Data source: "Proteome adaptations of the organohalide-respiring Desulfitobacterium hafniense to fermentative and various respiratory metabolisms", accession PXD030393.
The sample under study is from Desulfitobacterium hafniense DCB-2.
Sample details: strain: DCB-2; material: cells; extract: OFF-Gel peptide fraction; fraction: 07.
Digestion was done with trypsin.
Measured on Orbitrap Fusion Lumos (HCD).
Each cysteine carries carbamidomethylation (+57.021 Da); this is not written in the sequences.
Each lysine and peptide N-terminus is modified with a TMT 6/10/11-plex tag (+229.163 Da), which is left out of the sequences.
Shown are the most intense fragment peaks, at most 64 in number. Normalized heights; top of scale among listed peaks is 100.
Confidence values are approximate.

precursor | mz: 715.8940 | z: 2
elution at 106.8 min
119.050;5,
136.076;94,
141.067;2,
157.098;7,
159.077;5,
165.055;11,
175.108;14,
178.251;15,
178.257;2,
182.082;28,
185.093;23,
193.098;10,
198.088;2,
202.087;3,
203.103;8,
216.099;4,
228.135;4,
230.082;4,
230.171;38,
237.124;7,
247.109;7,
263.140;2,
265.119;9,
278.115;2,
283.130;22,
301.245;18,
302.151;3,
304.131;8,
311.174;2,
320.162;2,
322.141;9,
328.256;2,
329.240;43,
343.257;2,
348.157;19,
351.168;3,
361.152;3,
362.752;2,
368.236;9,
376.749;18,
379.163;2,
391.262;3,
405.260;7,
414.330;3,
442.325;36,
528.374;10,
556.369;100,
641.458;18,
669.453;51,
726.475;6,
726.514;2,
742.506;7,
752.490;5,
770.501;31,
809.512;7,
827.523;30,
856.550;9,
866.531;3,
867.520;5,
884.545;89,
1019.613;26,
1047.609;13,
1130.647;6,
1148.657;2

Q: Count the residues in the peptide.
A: 11 residues in total.

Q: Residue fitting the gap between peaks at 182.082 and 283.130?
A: The spacing comes out at 101.048. That corresponds to threonine (T), residue mass 101.048.

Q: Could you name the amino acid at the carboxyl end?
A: Residue: tyrosine (Y).

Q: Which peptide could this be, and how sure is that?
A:
#1 VLNLTGGYTTY (99%)

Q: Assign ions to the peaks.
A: y1 182.082, y2 283.130, b1 329.240, b2 442.325, b3 556.369, b4 669.453, b5 770.501, b6 827.523, b7 884.545, b8 1047.609, b9 1148.657, y2-H2O 265.119, b5-H2O 752.490, b6-H2O 809.512, b7-H2O 866.531, b7-NH3 867.520, b9-H2O 1130.647, a1 301.245, a2 414.330, a3 528.374, a4 641.458, a5 742.506, a7 856.550, a8 1019.613, int TG-H2O 141.067, int TG 159.077, int TT-CO 175.108, int TT-H2O 185.093, int TGG-H2O 198.088, int TT 203.103, int TGG 216.099, int LN 228.135, int GGY 278.115, int GYT-H2O 304.131, int GYT 322.141, int TGGY 379.163, imm(Y) 136.076, cleaved tag 230.171

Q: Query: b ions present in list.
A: b1, b2, b3, b4, b5, b6, b7, b8 and b9.

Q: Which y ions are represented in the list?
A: y1 and y2.

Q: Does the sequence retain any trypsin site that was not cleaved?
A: It has none.

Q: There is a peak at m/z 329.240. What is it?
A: The identity of the m/z 329.240 peak is b1: the first residue (V), charge 1+.